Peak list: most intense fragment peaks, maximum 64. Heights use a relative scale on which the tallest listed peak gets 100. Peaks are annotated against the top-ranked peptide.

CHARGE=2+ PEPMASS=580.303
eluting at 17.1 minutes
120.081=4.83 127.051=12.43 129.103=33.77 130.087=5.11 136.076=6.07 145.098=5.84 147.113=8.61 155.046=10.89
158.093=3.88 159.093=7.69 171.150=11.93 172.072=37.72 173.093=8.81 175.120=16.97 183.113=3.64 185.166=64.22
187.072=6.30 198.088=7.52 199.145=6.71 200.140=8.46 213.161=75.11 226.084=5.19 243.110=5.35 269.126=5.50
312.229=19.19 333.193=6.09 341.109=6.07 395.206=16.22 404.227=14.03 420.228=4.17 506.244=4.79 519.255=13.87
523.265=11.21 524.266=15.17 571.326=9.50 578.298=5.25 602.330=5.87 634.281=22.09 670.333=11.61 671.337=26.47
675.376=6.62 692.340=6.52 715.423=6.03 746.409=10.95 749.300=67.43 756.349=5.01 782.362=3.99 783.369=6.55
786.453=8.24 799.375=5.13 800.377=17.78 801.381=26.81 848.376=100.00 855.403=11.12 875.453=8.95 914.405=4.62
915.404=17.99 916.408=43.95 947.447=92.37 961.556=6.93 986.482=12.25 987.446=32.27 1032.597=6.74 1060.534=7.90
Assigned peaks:
175.120: y1 +R
333.193: y3 +TG
404.227: y4 +A
519.255: y5 +D
634.281: y6 +D
848.376: y8 +VD
947.447: y9 +V
1060.534: y10 +L
213.161: b2 +VL
312.229: b3 +V
158.093: y1-NH3
185.166: a2
145.098: int AT-CO
171.150: int VV-CO
173.093: int AT
187.072: int DA
199.145: int VV
Peptide call: VLVVDDDATGR
How sure: 99%
Alternative assignments: -
Modifications: none
Theoretical neutral mass: 1158.5881 Da
Backbone bonds with an ion: 8 of 10
Precursor neutral mass: 1158.591 Da
Looks chimeric with: GNADEFQGYR, charge 2, m/z 578.76; its peaks: b2 172.072, b3 243.110, y3 395.206, y4 523.265, y5 670.333, y6 799.375, y7 914.405

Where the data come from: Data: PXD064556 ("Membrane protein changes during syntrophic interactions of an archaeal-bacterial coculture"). The study's record names Nitratidesulfovibrio vulgaris str. Hildenborough and Methanococcus maripaludis S2. Recorded for this sample: material: whole cells; medium: CCMA medium, anaerobic, 37 °C; time: stationary phase. Digestion protease: trypsin. These are HCD spectra acquired on Orbitrap Exploris 480.